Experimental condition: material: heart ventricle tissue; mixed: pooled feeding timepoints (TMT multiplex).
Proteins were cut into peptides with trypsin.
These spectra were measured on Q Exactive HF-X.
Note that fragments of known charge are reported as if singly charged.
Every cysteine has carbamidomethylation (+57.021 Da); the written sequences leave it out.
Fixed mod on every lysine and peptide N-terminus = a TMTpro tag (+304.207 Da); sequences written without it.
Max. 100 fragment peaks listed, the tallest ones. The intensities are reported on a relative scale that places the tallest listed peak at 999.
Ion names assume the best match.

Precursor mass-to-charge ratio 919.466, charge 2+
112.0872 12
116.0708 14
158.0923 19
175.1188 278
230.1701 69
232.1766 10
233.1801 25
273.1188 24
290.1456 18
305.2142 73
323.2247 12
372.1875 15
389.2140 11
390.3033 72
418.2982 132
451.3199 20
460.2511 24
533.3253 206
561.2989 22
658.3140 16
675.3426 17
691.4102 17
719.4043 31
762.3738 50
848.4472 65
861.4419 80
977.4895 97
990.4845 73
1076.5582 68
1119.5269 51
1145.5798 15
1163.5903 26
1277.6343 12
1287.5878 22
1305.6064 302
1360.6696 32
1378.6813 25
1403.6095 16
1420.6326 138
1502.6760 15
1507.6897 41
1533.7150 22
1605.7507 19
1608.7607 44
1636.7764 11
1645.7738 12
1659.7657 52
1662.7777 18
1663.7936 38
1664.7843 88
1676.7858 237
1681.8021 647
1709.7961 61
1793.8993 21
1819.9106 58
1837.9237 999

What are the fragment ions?
y1+ +R (175.1188), y2+ +D (290.1456), y3+ +V (389.2140), y4+ +A (460.2511), y5+ +T (561.2989), y6+ +N (675.3426), y7+ +S (762.3738), y8+ +V (861.4419), y9+ +E (990.4845), y10+ +E (1119.5269), y11+ +W (1305.6064), y12+ +D (1420.6326), b1+ +I (418.2982), b2+ +D (533.3253), b3+ +W (719.4043), b4+ +E (848.4472), b5+ +E (977.4895), b6+ +V (1076.5582), b7+ +S (1163.5903), b8+ +N (1277.6343), b9+ +T (1378.6813), y1-NH3+ (158.0923), y2-NH3+ (273.1188), y3-NH3+ (372.1875), y6-NH3+ (658.3140), y11-H2O+ (1287.5878), y12-NH3+ (1403.6095), b7-H2O+ (1145.5798), b9-H2O+ (1360.6696), a1+ (390.3033), a3+ (691.4102), precursor+ (1837.9237), Imm-R-NH3 (112.0872), whole tag (305.2142)

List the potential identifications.
IDWEEVSNTAVDR
How sure: 99%

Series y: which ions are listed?
y1, y2, y3, y4, y5, y6, y7, y8, y9, y10, y11 and y12.

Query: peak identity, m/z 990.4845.
m/z 990.4845 is due to y9+, that is, the last 9 residues (EVSNTAVDR), charge 1+.

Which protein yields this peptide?
Titin (TTN, A0A9F5I8Y1), residues 14840 to 14852.